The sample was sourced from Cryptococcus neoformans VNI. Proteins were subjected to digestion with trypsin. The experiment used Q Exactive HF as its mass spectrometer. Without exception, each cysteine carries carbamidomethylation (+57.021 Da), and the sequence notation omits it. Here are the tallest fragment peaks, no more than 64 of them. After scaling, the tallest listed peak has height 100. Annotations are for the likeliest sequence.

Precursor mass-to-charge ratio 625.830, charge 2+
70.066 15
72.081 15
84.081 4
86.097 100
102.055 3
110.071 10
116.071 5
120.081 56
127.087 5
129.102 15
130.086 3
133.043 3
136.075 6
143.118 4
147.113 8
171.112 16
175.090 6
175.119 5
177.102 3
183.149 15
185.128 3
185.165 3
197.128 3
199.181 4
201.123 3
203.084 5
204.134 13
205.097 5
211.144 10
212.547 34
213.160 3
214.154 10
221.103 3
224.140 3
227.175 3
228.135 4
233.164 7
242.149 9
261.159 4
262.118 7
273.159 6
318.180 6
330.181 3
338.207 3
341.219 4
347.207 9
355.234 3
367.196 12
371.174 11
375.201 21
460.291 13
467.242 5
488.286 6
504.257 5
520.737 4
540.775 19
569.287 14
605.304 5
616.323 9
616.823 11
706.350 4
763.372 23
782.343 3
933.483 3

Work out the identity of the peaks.
84.081 = imm(K-NH3), 86.097 = imm(L/I), 110.071 = imm(H), 120.081 = imm(F), 129.102 = y1-H2O+, 130.086 = y1-NH3+, 136.075 = imm(Y), 143.118 = a2+, 147.113 = y1+, 171.112 = b2+, 177.102 = int GF-CO, 204.134 = y2+, 205.097 = int GF, 228.135 = int GLG, 262.118 = int GFG, 318.180 = b3+, 347.207 = a4+, 367.196 = y3+, 375.201 = b4+, 460.291 = a5+, 467.242 = y9++, 488.286 = b5+, 504.257 = y4+, 540.775 = y10++, 569.287 = y11++, 605.304 = y5+, 616.823 = prec-H2O++, 706.350 = y6+, 763.372 = y7+, 933.483 = y9+

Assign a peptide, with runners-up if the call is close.
  IGFGLGTTHYGK	0.99

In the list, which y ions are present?
y1, y2, y3, y4, y5, y6, y7, y9, y10 and y11.

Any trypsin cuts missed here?
No missed sites.